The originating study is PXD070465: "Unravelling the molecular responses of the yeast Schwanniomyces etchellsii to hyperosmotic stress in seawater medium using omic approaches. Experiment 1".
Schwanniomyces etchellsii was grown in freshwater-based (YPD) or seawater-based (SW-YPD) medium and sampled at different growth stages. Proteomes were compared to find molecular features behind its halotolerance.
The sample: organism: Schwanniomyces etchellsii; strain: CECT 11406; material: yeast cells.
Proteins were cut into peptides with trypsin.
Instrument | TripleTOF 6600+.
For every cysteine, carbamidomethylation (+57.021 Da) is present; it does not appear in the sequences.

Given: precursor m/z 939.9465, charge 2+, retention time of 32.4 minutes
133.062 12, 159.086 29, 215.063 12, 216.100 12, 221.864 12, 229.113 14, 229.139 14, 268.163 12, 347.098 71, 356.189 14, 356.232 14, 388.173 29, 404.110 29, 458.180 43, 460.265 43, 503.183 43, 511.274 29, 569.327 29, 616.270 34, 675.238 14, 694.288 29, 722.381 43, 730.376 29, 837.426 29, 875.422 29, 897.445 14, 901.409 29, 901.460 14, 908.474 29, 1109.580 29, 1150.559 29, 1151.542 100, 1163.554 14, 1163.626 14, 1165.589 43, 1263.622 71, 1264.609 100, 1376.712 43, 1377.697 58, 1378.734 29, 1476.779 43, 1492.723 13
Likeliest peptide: CDAGVILENADNFLAEK
Match probability: 0.90
Formula: C80H127N21O29S; Bonds covered: 4 of 16; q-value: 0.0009; Neutral mass: 1877.878 Da; Order not shown by the fragments: C1-A3, G4-V5, E8-K17
Assigned peaks:
* 1150.559 = y10+
* 1263.622 = y11+
* 1376.712 = y12+
* 347.098 = b3+
* 503.183 = b5+
* 616.270 = b6+